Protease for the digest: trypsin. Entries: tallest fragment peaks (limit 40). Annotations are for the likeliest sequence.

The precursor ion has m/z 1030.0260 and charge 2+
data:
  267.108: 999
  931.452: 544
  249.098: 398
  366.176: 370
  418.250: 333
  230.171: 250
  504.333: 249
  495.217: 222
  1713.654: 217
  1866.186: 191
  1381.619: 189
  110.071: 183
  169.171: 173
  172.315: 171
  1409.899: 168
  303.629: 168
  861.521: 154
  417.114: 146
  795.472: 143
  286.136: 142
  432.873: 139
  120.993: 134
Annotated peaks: 504.333 y3, 267.108 b2, 366.176 b3, 495.217 b4, 249.098 b2-H2O, 110.071 H immonium, 230.171 tag ion
Suggested sequence: (+42.01)-SHVELQPGFDFQQAGK(+229.16) [90%]
PTMs: acetylation on the N-terminus and a TMT 6/10/11-plex tag on K16
Molecular formula: C90[13C]4H140N23[15N]O28
Precursor error: +0.0 ppm
Matched intensity: 47%
Cleavages seen: 4 of 15
Measured neutral mass: 2058.037 Da
Residues the ladder does not order: S1-H2, L5-Q13, A14-K16